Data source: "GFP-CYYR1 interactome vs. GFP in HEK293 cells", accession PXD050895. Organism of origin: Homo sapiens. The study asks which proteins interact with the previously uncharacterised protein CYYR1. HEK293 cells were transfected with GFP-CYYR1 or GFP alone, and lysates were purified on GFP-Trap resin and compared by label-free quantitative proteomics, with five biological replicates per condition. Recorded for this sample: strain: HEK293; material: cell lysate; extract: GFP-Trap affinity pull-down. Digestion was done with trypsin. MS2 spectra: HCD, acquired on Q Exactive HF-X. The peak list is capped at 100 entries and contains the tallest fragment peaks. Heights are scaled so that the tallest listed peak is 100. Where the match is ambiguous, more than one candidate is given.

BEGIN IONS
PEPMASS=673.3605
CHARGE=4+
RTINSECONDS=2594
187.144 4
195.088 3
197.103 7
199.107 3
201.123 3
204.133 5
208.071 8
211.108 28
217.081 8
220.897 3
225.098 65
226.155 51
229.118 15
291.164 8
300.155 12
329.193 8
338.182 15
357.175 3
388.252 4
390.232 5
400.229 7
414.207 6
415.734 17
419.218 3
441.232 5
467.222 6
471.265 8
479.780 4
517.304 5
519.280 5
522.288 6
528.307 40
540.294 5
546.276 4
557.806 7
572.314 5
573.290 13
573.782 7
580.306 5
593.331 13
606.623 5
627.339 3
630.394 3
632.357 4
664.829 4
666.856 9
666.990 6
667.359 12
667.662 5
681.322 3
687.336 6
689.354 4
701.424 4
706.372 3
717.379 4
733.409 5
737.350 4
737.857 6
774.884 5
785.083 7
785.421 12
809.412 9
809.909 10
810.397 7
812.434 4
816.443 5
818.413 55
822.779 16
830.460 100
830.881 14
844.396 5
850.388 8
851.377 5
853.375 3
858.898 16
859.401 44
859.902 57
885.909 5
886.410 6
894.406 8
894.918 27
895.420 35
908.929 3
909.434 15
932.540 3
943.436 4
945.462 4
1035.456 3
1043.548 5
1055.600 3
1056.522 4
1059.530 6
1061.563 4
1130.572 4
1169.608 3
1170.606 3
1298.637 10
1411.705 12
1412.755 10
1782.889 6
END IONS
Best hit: SHIEIIRGHAAFTSDPKPTIEVSGK
Confidence: very strong, 99%
Modified residues: none | Calculated mass: 2689.4188 Da | Precursor mass error: -2.2 ppm | Matched intensity: 53% | Bonds covered: 18 of 24 | Organism: Homo sapiens | Measured neutral mass: 2689.413 Da
Peak annotations: 195.088 [internal-GH], 197.103 [a2], 199.107 [internal-PT], 201.123 [internal-EV-CO], 204.133 [y2], 211.108 [internal-EV-H2O], 225.098 [b2], 226.155 [internal-PK], 229.118 [internal-EV], 291.164 [y3], 338.182 [b3], 390.232 [y4], 415.734 [y8 2+], 441.232 [internal-PTIE], 467.222 [b4], 471.265 [y9-NH3 2+], 479.780 [y9 2+], 519.280 [y5], 522.288 [b9 2+], 528.307 [y10 2+], 557.806 [b10 2+], 580.306 [b5], 593.331 [b11 2+], 632.357 [y6], 666.856 [b12 2+], 667.359 [b12 2+ M+1], 717.379 [b13 2+], 733.409 [y7], 785.083 [y22 3+], 785.421 [y22 3+ M+1], 809.412 [b15-H2O 2+], 809.909 [b15-NH3 2+], 812.434 [y8-H2O], 818.413 [b15 2+], 822.779 [y23 3+], 830.460 [y8], 1055.600 [y10]
Probable co-eluting peptide: TDAGGEDAILQTR, 2+, precursor 673.83. Ions: 217.081 [b2], 517.304 [y4], 630.394 [y5], 701.424 [y6], 943.436 [b10], 1130.572 [y11]